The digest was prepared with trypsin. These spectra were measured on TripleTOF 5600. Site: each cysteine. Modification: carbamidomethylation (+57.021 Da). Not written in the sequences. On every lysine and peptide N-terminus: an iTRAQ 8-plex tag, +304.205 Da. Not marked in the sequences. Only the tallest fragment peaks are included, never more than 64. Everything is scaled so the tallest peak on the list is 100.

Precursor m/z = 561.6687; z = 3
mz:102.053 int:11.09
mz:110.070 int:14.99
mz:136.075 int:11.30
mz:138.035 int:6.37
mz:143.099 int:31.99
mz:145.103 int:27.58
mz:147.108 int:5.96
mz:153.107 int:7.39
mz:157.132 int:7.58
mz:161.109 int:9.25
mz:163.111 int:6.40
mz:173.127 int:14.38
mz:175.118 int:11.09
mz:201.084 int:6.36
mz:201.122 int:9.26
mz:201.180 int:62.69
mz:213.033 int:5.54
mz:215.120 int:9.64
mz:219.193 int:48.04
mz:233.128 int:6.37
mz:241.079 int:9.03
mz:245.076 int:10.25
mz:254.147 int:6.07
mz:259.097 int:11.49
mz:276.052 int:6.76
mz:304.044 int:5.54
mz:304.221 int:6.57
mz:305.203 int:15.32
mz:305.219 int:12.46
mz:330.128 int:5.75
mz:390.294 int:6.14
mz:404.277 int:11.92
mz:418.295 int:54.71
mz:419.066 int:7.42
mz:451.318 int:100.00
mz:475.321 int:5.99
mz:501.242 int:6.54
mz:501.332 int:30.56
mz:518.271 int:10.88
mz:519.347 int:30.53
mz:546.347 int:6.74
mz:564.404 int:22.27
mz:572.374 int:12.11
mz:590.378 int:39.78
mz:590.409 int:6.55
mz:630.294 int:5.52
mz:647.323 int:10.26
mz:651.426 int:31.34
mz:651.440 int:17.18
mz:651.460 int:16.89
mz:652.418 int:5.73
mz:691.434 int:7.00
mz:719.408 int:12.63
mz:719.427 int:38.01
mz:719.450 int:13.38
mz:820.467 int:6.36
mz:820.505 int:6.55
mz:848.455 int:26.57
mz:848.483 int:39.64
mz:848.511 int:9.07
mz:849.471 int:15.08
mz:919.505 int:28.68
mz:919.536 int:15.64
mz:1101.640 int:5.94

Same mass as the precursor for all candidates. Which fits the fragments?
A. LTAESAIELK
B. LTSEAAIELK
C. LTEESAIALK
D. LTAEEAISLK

D, that is, LTAEEAISLK. Matched fragment ions of the b and y series: 6 for A, 4 for B, 4 for C and 9 for D.

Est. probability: 0.99
Ion assignments: 330.128 [int. AEE], 418.295 [b(1)+], 451.318 [y(1)+], 501.332 [b(2)-H2O+], 519.347 [b(2)+], 564.404 [y(2)+], 572.374 [b(3)-H2O+], 590.378 [b(3)+], 651.440 [y(3)+], 691.434 [a(4)+], 719.427 [b(4)+], 820.467 [a(5)+], 848.455 [b(5)+], 919.505 [b(6)+]